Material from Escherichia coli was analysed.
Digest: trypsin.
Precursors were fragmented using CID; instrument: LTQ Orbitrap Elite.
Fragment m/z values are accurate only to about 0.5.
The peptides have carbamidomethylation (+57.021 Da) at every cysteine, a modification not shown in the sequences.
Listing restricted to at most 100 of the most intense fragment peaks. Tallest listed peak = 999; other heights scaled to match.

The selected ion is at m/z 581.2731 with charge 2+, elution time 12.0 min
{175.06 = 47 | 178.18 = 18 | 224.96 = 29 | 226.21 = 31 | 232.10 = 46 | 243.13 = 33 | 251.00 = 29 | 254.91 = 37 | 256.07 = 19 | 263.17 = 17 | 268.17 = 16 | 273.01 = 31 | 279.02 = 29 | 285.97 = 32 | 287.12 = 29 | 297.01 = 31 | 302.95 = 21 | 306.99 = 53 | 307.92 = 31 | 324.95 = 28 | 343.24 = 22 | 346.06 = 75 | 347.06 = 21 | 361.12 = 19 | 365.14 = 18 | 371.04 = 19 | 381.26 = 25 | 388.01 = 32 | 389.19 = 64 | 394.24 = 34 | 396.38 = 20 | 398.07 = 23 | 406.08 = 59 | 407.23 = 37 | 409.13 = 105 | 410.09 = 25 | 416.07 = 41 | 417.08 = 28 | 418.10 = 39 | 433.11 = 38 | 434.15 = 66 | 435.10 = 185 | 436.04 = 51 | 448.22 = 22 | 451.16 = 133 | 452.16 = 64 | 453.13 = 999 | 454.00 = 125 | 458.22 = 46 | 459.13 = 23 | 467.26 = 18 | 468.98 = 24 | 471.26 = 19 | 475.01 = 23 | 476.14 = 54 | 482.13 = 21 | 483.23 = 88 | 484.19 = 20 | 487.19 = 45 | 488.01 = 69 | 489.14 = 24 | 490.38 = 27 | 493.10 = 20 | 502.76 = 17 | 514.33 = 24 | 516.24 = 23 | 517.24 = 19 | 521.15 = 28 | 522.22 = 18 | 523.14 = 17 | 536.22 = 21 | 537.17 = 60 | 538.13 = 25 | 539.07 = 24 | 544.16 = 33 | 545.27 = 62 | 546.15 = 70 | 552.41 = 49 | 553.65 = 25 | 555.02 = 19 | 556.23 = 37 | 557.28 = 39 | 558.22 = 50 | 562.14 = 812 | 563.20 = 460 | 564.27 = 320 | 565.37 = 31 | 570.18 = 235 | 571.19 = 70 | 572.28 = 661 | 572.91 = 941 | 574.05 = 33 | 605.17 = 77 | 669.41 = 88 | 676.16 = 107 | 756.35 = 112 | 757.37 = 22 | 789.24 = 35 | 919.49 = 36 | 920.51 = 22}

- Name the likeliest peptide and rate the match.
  {"QNYSVSHNGR": "90%"}

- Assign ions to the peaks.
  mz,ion
175.06,y1
232.10,y2
346.06,y3
483.23,y4
570.18,y5
669.41,y6
756.35,y7
919.49,y8
243.13,b2
406.08,b3
409.13,b7 2+
451.16,y8-H2O 2+
226.21,b2-NH3
389.19,b3-NH3
476.14,b4-NH3
572.28,prec-H2O 2+
484.19,y4 iso1
571.19,y5 iso1
757.37,y7 iso1
920.51,y8 iso1

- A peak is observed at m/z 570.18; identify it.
  The m/z 570.18 peak is y5, meaning the last 5 residues (SHNGR), charge 1+.

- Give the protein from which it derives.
  Colicin I receptor (cirA, P17315), residues 275 to 284.